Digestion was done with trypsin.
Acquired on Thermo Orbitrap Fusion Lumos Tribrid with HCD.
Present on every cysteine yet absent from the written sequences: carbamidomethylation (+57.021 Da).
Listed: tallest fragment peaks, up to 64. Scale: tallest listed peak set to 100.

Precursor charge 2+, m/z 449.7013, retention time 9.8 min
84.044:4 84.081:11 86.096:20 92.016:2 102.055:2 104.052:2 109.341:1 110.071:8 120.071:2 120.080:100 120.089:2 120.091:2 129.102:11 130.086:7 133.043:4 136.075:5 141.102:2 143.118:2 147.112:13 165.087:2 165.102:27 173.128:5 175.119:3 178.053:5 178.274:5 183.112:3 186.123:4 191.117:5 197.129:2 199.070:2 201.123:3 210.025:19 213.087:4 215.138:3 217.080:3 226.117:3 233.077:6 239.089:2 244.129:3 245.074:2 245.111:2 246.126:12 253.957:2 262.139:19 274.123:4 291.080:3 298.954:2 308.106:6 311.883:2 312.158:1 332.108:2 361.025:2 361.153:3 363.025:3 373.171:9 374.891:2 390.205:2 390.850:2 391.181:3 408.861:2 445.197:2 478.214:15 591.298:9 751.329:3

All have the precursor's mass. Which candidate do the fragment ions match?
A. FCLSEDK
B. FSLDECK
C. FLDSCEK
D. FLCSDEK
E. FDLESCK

A, peptide FCLSEDK. Count of matched b and y ions: 7 for A, 2 for B, 2 for C, 4 for D and 2 for E.

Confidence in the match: 0.99
Ion assignments: {"F immonium": 120.08, "L/I immonium": 86.10, "y2": 262.14, "y4": 478.21, "y1": 147.11, "internal CL-CO": 246.13, "y1-H2O": 129.10, "K-NH3 immonium": 84.08, "y5": 591.30, "y3-H2O": 373.17, "y1-NH3": 130.09, "b2": 308.11, "internal LS-CO": 173.13, "E-H2O immonium": 84.04, "C(cam) immonium": 133.04, "internal CL": 274.12, "internal LS-H2O": 183.11, "y6": 751.33, "internal CLS": 361.15, "internal SE": 217.08, "y2-H2O": 244.13, "internal LS": 201.12, "y3": 391.18, "internal SED": 332.11, "E immonium": 102.06, "y2-NH3": 245.11, "internal SE-H2O": 199.07, "internal ED": 245.07}